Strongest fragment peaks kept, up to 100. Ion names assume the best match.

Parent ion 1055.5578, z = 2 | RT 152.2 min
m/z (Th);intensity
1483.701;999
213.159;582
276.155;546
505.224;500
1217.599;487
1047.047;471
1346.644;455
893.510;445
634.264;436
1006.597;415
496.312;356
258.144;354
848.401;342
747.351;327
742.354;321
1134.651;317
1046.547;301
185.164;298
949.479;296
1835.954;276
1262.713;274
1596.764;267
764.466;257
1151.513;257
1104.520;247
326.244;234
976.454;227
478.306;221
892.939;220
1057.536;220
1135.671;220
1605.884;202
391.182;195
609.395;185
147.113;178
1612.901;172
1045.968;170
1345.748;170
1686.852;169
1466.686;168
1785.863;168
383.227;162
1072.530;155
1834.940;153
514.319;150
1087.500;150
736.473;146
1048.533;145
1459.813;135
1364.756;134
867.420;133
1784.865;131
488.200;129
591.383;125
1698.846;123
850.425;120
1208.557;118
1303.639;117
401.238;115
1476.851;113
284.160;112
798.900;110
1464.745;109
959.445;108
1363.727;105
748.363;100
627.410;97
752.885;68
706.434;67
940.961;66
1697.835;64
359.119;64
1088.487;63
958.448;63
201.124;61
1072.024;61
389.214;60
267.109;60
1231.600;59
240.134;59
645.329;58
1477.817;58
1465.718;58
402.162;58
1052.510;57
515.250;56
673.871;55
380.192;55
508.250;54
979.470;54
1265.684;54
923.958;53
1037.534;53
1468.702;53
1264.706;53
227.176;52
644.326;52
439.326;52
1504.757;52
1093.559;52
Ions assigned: 147.113 [y1], 276.155 [y2], 391.182 [y3], 505.224 [y4], 634.264 [y5], 747.351 [y6], 848.401 [y7], 976.454 [y8], 1104.520 [y9], 1217.599 [y10], 1346.644 [y11], 1483.701 [y12], 742.354 [y12²⁺], 798.900 [y13²⁺], 1697.835 [y14], 1784.865 [y15], 892.939 [y15²⁺], 949.479 [y16²⁺], 213.159 [b2], 326.244 [b3], 514.319 [b5], 627.410 [b6], 764.466 [b7], 893.510 [b8], 1006.597 [b9], 1134.651 [b10], 1262.713 [b11], 1476.851 [b13], 1605.884 [b14], 1834.940 [b16], 258.144 [y2-H2O], 488.200 [y4-NH3], 958.448 [y8-H2O], 1087.500 [y9-NH3], 1466.686 [y12-NH3], 940.961 [y16-NH3²⁺], 496.312 [b5-H2O], 609.395 [b6-H2O], 1345.748 [b12-H2O], 673.871 [b12-NH3²⁺], 1459.813 [b13-NH3], 185.164 [a2], 736.473 [a7], 1046.547 [precursor-H2O²⁺], 1047.047 [precursor-NH3²⁺], 201.124 [internal-LS], 227.176 [internal-LL], 267.109 [internal-HE], 359.119 [internal-END], 380.192 [internal-IHE], 508.250 [internal-HELQ], 1698.846 [y14+i], 1785.863 [y15+i], 1835.954 [b16+i]
Peptide call: VLLSTIHELQQTLENDEK
Reliability: 0.99
Close rivals: none
Chemical formula: C91H152N24O33
Precursor mass error: +2.7 ppm
From protein: THO complex subunit 7 (THOC7, Q6I9Y2)
Protein positions: 169-186
Protein's organism: Homo sapiens
Residues the ladder does not order: V1-L2

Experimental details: In terms of species, the sample is from Homo sapiens. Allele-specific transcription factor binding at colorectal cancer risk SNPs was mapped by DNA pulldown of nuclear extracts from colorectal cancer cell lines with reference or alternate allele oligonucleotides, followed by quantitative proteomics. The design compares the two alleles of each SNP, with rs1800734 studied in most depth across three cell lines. Recorded for this sample: strain: LoVo. The fragmentation method was HCD.